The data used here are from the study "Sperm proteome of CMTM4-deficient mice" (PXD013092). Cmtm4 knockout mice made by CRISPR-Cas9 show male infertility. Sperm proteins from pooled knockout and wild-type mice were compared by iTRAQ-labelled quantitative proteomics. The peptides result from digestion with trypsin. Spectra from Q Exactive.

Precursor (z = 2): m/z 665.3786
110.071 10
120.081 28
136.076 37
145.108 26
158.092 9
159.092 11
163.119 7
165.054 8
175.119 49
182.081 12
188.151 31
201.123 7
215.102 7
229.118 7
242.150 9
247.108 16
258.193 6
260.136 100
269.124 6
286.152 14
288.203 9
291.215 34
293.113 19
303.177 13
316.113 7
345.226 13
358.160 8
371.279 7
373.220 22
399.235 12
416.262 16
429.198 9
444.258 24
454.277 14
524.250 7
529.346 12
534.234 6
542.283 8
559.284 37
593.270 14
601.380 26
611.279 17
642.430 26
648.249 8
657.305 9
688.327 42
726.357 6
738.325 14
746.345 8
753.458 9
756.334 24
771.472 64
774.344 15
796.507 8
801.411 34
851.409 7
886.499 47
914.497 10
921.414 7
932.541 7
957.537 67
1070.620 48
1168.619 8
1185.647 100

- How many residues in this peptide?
  Residue count: 10.

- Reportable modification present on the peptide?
  Yes, modified as follows: an iTRAQ 4-plex tag on the N-terminus.

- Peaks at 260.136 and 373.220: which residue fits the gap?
  The distance between the peaks is 113.084, which fits the residue mass of leucine or isoleucine (L/I), 113.084.

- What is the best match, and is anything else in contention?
  [iTRAQ4plex]-DIADELLLQR
How sure: confident

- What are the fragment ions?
  y1 +R = 175.119; y2 +Q = 303.177; y3 +L = 416.262; y4 +L = 529.346; y5 +L = 642.430; y6 +E = 771.472; y7 +D = 886.499; y8 +A = 957.537; y9 +I = 1070.620; b1 +[iTRAQ4plex]-D = 260.136; b2 +I = 373.220; b3 +A = 444.258; b4 +D = 559.284; b5 +E = 688.327; b6 +L = 801.411; b7 +L = 914.497; y1-NH3 = 158.092; y2-NH3 = 286.152; y3-NH3 = 399.235; y6-H2O = 753.458; a2 = 345.226; int. LQ = 242.150; int. ADE = 316.113; int. DEL = 358.160; int. IADE = 429.198; tag ion = 145.108

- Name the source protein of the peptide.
  Regulator of G-protein signaling 22 (Rgs22, G3UYX5), residues 981 to 990.

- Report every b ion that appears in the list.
  b1, b2, b3, b4, b5, b6 and b7.